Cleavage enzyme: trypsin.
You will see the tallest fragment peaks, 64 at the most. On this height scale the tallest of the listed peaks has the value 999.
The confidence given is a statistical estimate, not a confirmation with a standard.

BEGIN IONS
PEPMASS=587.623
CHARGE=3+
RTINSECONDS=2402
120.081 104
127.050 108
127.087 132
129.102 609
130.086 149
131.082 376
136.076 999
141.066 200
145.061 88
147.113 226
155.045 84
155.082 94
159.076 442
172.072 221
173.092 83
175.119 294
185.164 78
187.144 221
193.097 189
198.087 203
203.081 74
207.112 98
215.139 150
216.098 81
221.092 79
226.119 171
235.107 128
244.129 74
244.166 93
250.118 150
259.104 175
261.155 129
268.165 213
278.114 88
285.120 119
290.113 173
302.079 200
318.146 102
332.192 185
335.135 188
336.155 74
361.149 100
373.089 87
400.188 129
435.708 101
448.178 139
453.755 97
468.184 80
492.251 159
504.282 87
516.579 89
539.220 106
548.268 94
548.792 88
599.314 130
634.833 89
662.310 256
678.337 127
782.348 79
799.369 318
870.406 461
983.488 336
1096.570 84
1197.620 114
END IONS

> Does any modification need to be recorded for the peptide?
Negative.

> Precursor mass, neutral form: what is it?
It comes to 1759.847 Da, via (m/z − 1.00728) × 3.

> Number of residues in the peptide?
Its length is 17 residues.

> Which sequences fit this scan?
ASGNYATIIAHNTDANK (very high)

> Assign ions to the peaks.
int SG-18 127.05
y1-18 129.10
y1-17 130.09
y2^2 131.08
Y immonium 136.08
b2-18 141.07
int SG 145.06
y1 147.11
int AT-18 155.08
b2 159.08
int GN 172.07
int AT 173.09
int TI-28 187.14
b3-18 198.09
int YA-28 207.11
int TI 215.14
b3 216.10
int YA 235.11
y2-17 244.13
int NY-28 250.12
int SGN 259.10
y2 261.16
int NY 278.11
int YAT-18 318.15
y3 332.19
int GNY 335.14
int YAT 336.16
y7^2 400.19
y8^2 435.71
int HNTD 468.18
y9^2 492.25
y5 548.27
y10^2 548.79
y11^2 599.31
y12^2 634.83
y6 662.31
y7-17 782.35
y7 799.37
y8 870.41
y9 983.49
y10 1096.57
y11 1197.62

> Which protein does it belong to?
Ribosomal protein L8 (PTSG_08018, F2UHR9, Salpingoeca rosetta), residues 129 to 145.

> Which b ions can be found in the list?
b2 and b3.

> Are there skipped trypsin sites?
The peptide contains none.